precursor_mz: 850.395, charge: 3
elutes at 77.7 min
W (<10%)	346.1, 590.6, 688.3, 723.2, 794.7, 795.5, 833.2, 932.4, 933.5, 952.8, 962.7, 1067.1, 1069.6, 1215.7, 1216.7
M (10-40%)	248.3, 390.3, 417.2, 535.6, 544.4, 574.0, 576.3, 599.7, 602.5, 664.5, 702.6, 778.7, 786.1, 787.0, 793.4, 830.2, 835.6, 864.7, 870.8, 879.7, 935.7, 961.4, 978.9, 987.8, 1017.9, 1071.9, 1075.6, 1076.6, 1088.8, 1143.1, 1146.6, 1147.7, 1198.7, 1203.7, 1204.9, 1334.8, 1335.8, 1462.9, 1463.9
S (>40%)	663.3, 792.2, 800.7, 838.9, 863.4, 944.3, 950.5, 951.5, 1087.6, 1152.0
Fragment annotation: y4 = 390.3; y5 +W = 576.3; y7 +ES = 792.2; y8 +A = 863.4; y9 +S = 950.5; y10 +H = 1087.6; y10++ = 544.4; y11 +Q = 1215.7; y13++ +GM = 702.6; b8 = 1075.6; b9 +A = 1146.6; b10 +G = 1203.7; b10++ = 602.5; b11 +M = 1334.8; b12 +Q = 1462.9; b13++ +H = 800.7; b15++ +SA = 879.7; b17++ +ES = 987.8; y9-H2O = 932.4; y10-H2O = 1069.6; b12-H2O++ = 723.2; y6 or b4 = 663.3; y18++ or b16++ = 944.3; y9 M+1 = 951.5; b8 M+1 = 1076.6; y10 M+1 = 1088.8; b9 M+1 = 1147.7; b10 M+1 = 1204.9; y11 M+1 = 1216.7; b11 M+1 = 1335.8; b12 M+1 = 1463.9
Best match: [TMT6plex]-QAYAVSEN[Ammonia-loss]AGMQHSAESWGTGR (55%); or [TMT6plex]-Q[Ammonia-loss]AYAVSENAGMQHSAESWGTGR (20%)
The site of the modification is ambiguous.

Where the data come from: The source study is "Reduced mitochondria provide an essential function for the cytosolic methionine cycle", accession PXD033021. The sample analysed here came from Paratrimastix pyriformis. The sample: material: cells; tmt channels: differential centrifugation subcellular fractions (LOPIT). The proteins had been digested by trypsin. Mass spectrometer: Orbitrap Fusion. Fragmentation method: CID. Fragment tolerance: 0.5 m/z.